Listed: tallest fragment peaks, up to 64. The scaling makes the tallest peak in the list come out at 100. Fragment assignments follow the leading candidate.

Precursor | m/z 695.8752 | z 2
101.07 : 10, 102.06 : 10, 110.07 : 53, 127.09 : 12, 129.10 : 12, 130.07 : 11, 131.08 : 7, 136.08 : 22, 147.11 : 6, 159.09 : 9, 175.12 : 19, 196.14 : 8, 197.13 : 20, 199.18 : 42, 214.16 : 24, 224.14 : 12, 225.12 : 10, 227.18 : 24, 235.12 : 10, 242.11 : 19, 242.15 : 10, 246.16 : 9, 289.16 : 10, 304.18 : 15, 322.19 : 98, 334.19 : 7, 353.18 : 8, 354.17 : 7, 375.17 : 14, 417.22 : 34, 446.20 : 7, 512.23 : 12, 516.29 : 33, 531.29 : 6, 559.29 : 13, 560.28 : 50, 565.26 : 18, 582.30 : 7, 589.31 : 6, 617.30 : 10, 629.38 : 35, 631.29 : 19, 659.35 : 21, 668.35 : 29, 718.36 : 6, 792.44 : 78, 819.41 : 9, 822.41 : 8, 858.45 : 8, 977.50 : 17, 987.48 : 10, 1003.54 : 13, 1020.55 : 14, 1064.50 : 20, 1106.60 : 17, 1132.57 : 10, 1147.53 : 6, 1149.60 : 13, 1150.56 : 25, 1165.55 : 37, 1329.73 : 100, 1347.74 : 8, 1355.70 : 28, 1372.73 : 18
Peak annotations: [(792.44, "y6"), (629.38, "y5"), (417.22, "y3"), (516.29, "y4"), (214.16, "a2"), (136.08, "Y immonium"), (175.12, "y1"), (1020.55, "y8"), (1149.60, "y9"), (1003.54, "y8-NH3"), (224.14, "b2-H2O"), (1132.57, "y9-NH3"), (101.07, "a1"), (225.12, "b2-NH3"), (242.15, "b2"), (289.16, "y2"), (102.06, "E immonium"), (353.18, "b3-H2O"), (858.45, "b7-NH3"), (354.17, "b3-NH3"), (582.30, "b5-NH3")]
Suggested sequence: QLEGK(+43.01)YLVQNR
Conf.: strong, 90%
Next best: n/a
Formula: C60H99N19O19
Calculated mass: 1389.7365 Da
Error: -0.4 ppm
Matched intensity: 31%
Bonds covered: 8 of 10
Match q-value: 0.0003
Precursor neutral mass: 1389.736 Da
Stretches of unproven order: Q1-L2, G4-K5

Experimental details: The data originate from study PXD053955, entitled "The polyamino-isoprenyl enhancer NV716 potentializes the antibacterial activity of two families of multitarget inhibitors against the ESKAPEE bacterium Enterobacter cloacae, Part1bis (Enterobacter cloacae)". Taxon: Enterobacter cloacae. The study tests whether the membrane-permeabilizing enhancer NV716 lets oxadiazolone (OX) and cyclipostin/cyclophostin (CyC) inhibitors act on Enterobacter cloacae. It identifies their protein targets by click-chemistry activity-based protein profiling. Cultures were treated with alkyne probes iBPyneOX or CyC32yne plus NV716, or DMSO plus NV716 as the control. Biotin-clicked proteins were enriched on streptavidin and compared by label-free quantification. The sample: strain: ATCC 23355; material: cell lysate; extract: streptavidin enrichment of click-labelled proteins. enzyme=trypsin. Note that the instrument was Q Exactive Plus. The peak lists were processed by MaxQuant, which moves fragments of known charge to their 1+ m/z.